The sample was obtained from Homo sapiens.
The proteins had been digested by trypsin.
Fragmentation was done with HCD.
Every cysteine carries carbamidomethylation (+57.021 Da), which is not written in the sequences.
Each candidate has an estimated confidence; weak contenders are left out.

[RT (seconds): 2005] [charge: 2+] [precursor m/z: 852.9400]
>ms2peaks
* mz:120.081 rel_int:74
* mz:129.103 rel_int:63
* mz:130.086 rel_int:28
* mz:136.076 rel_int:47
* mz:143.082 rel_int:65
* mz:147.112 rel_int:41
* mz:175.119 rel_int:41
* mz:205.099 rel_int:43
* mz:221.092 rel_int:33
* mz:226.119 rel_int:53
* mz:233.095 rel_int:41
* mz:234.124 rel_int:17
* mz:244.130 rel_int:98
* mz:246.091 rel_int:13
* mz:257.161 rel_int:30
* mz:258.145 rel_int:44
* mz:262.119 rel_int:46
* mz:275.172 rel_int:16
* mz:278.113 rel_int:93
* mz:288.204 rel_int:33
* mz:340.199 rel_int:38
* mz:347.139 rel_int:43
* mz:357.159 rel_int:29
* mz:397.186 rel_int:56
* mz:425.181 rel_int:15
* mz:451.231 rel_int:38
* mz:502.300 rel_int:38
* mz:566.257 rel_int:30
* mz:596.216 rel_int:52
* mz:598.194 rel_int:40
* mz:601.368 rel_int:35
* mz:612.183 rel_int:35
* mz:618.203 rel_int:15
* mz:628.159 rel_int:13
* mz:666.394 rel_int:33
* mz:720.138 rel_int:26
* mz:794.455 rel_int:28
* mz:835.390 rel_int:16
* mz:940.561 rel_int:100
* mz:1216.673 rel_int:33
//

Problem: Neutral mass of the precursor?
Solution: The calculation (m/z − 1.00728) × 2 returns 1703.865 Da.

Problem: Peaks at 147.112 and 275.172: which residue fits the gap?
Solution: A residue mass of 128.059, that of glutamine (Q), matches the observed gap of 128.060.

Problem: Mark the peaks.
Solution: y1 147.112; y2 275.172; y4 502.300; y5 601.368; y8 940.561; y10 1216.673; b1 143.082; b2 244.130; y1-H2O 129.103; y1-NH3 130.086; y2-H2O 257.161; y2-NH3 258.145; b2-H2O 226.119; b3-H2O 357.159; TM internal 233.095; NF-CO internal 234.124; MN internal 246.091; NF internal 262.119; PNK internal 340.199; TMN internal 347.139; PNKVNI internal 666.394; Imm-F 120.081

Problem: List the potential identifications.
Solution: (carb)-VTMNFEPNKVNIQK
Confidence: 99%

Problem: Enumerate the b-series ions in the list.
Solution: b1 and b2.

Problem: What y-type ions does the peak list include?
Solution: y1, y2, y4, y5, y8 and y10.